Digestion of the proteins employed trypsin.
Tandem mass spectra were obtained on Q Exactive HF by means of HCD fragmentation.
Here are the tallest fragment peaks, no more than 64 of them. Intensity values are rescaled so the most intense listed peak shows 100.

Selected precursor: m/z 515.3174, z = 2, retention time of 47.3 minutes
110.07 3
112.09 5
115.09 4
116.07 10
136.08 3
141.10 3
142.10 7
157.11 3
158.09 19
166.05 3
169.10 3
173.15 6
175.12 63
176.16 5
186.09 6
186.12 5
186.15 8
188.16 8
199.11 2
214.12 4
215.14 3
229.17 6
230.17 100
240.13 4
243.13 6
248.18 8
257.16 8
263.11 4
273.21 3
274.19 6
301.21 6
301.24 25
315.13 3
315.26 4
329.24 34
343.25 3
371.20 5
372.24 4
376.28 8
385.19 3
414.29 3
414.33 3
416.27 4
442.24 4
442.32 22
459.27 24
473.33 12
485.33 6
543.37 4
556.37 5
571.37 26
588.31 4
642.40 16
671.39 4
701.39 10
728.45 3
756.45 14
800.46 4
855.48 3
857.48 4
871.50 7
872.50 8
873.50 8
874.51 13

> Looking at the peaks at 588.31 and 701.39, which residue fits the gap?
The gap comes to 113.08. The residue that fits is leucine or isoleucine (L/I), residue mass 113.08.

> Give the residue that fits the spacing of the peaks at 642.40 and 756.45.
Taking the difference yields 114.05, in agreement with asparagine (N), residue mass 114.04.

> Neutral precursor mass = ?
1028.620 Da [(m/z − 1.00728) × 2].

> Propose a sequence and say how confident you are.
(+229.16)-VIEANVR
Estimated confidence: 0.99

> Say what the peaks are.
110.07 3 n/a
112.09 5 R-NH3 immonium
115.09 4 n/a
116.07 10 n/a
136.08 3 n/a
141.10 3 n/a
142.10 7 n/a
157.11 3 y1-H2O
158.09 19 y1-NH3
166.05 3 n/a
169.10 3 n/a
173.15 6 n/a
175.12 63 y1
176.16 5 n/a
186.09 6 int. AN
186.12 5 int. NV-CO
186.15 8 n/a
188.16 8 n/a
199.11 2 n/a
214.12 4 int. NV
215.14 3 int. IE-CO
229.17 6 n/a
230.17 100 tag ion
240.13 4 n/a
243.13 6 int. IE
248.18 8 n/a
257.16 8 y2-NH3
263.11 4 n/a
273.21 3 n/a
274.19 6 y2
301.21 6 n/a
301.24 25 a1
315.13 3 int. EAN
315.26 4 n/a
329.24 34 b1
343.25 3 n/a
371.20 5 y3-NH3
372.24 4 n/a
376.28 8 n/a
385.19 3 n/a
414.29 3 n/a
414.33 3 a2
416.27 4 n/a
442.24 4 y4-NH3
442.32 22 b2
459.27 24 y4
473.33 12 n/a
485.33 6 n/a
543.37 4 a3
556.37 5 n/a
571.37 26 b3
588.31 4 y5
642.40 16 b4
671.39 4 n/a
701.39 10 y6
728.45 3 a5
756.45 14 b5
800.46 4 n/a
855.48 3 n/a
857.48 4 n/a
871.50 7 n/a
872.50 8 n/a
873.50 8 n/a
874.51 13 n/a

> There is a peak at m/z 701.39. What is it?
m/z 701.39 is assigned as y6, that is, the last 6 residues (IEANVR), charge 1+.

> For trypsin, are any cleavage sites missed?
None present.

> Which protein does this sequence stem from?
Carbamoyl phosphate synthetase (CPS1, R1EDI0), residues 1326 to 1332; number of other genes with the same peptide: 1.